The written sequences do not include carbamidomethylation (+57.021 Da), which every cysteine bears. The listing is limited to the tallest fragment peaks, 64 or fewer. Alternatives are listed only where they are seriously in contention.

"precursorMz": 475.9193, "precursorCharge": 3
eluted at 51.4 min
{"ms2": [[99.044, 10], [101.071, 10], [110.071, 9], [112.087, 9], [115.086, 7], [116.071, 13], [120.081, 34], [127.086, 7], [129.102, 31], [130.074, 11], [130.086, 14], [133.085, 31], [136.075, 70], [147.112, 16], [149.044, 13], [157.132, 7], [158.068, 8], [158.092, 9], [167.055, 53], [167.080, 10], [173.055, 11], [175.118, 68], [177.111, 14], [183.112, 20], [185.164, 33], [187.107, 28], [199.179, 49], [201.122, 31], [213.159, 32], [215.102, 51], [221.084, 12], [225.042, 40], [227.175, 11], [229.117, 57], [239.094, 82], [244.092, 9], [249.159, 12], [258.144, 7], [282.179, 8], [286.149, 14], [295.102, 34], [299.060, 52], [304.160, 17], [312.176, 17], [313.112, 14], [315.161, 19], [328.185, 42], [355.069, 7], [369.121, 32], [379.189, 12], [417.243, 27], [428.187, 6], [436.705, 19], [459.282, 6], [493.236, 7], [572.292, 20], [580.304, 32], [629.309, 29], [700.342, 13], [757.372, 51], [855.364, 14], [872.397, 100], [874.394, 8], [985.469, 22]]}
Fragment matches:
ion	m/z
imm(H)	110.07
imm(R-NH3)	112.09
imm(Y)	136.08
y1-NH3	158.09
y1	175.12
a2	201.12
b2	229.12
int N[Deamidated]GA	244.09
y2	312.18
y5(2+)	315.16
b3	328.19
y7(2+)	379.19
y8-NH3(2+)	428.19
y8(2+)	436.71
y4	572.29
y5	629.31
y6	700.34
y7	757.37
y8-NH3	855.36
y8	872.40
y9	985.47
Proposed sequence: IDVLIN[Deamidated]GAGPYHR
Reliability: very high
Formula: C64H100N18O19
Monoisotopic mass: 1424.7412 Da
Explained intensity: 40%
Cleavages seen: 10 of 12
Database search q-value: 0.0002
Taxon: Nitrospira moscoviensis
Observed mass: 1424.736 Da

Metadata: Organism: Nitrospira moscoviensis. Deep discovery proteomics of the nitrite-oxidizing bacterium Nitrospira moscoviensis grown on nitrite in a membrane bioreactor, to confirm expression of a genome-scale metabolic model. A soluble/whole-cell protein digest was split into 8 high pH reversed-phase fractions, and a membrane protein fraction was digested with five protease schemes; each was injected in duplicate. Recorded for this sample: run type: fraction series; strain: M-1; genome: NZ_CP011801.1; material: cells; medium: NOB mineral salts medium with nitrite; setting: membrane bioreactor, steady state; extract: soluble protein fraction, high pH reversed-phase fractionated; fraction: high pH fraction 3. Digestion was done with trypsin. Mass spectrometer used: Q Exactive.